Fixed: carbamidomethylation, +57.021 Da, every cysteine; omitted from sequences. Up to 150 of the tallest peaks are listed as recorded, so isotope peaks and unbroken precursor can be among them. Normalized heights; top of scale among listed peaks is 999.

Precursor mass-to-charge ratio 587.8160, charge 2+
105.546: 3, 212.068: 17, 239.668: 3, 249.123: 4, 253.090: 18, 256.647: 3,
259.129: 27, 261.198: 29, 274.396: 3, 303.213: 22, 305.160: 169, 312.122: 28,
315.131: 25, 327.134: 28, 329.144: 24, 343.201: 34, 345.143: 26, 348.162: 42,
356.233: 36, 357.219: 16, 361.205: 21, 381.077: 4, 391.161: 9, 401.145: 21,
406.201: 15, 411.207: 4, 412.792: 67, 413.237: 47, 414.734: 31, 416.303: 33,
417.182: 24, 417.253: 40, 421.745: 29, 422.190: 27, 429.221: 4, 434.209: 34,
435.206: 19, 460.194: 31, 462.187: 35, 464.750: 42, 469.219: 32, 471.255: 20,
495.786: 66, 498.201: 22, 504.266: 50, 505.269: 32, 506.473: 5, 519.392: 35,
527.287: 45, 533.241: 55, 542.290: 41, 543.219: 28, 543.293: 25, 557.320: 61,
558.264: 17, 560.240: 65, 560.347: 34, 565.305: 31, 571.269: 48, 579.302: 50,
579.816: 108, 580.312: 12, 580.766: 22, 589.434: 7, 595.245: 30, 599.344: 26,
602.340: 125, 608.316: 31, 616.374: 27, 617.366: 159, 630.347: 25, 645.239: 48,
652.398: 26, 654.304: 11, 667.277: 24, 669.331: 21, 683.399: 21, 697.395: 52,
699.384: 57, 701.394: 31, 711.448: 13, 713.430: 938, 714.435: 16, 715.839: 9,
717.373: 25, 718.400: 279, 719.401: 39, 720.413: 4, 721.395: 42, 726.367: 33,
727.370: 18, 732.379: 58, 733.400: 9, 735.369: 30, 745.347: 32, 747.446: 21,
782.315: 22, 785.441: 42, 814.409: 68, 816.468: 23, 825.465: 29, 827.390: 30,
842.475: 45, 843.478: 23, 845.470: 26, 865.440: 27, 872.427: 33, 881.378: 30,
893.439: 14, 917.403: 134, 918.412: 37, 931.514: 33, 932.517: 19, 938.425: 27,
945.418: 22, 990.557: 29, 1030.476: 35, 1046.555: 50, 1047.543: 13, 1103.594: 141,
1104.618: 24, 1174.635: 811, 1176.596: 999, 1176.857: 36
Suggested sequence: AGGFEPEALKR (prob. 0.99)
Precursor error: +2.7 ppm; Intensity explained: 21%; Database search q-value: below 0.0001; Source protein: RND family efflux transporter, MFP subunit (SAMN05444388_11473, A0A1M5UNT3); Protein positions: 172-182; Organism: Flavobacterium johnsoniae; Precursor neutral mass: 1173.617 Da; Residues whose order the peaks leave open: G3-F4, E7-A8, K10-R11
Annotated peaks:
303.213 y_2+
416.303 y_3+
616.374 y_5+
713.430 y_6+
357.219 y_6++
842.475 y_7+
421.745 y_7++
1046.555 y_9+
1103.594 y_10+
872.427 b_9+
599.344 y_5-NH3+
579.302 parent-NH3++
391.161 int(GGFE)
714.435 y_6+ M+1
843.478 y_7+ M+1

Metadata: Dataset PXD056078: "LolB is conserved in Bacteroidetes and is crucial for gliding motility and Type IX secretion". The analysed material came from Flavobacterium johnsoniae. The digest was prepared with trypsin. MS used: timsTOF Pro.